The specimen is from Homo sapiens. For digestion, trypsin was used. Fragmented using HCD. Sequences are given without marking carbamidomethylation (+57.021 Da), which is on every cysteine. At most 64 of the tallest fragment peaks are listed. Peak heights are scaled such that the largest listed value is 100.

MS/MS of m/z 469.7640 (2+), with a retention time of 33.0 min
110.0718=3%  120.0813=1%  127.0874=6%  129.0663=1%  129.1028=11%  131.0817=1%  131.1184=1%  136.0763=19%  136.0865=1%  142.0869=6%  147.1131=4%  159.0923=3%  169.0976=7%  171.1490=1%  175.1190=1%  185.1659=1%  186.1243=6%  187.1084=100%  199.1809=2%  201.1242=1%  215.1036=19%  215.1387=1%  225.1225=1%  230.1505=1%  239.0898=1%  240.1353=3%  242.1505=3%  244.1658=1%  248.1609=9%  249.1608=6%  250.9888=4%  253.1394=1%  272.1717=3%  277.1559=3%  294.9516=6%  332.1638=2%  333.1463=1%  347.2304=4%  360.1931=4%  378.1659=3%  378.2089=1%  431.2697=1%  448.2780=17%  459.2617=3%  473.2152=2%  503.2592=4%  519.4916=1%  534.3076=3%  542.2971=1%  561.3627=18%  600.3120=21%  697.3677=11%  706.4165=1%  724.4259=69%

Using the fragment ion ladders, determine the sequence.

Given a precursor m/z of 469.7640 and a charge of 2+, the neutral mass equals 937.513 Da.

From the C-terminus, the y series, with water plus one proton (19.018) as its origin:
y1 147.1131: +128.0953 = K
y2 248.1609: +101.0478 = T
y3 347.2304: +99.0695 = V
y4 448.2780: +101.0476 = T
y5 561.3627: +113.0847 = L/I
y6 724.4259: +163.0632 = Y
Intact peptide (MH+) less the final y ion: 214.09 = a gap, perhaps D + V

b series | from N-terminus | start H+ (1.007):
b2 215.1036: +214.0963 = a gap, perhaps D + V
b3 378.1659: +163.0623 = Y

That gives <214.0963>YLTVTK; these steps do not settle the rest. Read L as L or I.

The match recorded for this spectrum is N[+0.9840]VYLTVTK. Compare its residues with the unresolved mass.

N[+0.9840]V weighs 214.095, for the gap of 214.0963.
Whole peptide: calculated 937.512 Da, measured 937.513.

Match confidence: secure, 99%
Ions assigned:
129.1028: y1-H2O+
136.0763: imm(Y)
147.1131: y1+
187.1084: a2+
201.1242: TV internal
215.1036: b2+
215.1387: LT internal
230.1505: y2-H2O+
248.1609: y2+
249.1608: YL-CO internal
277.1559: YL internal
347.2304: y3+
378.1659: b3+
448.2780: y4+
561.3627: y5+
706.4165: y6-H2O+
724.4259: y6+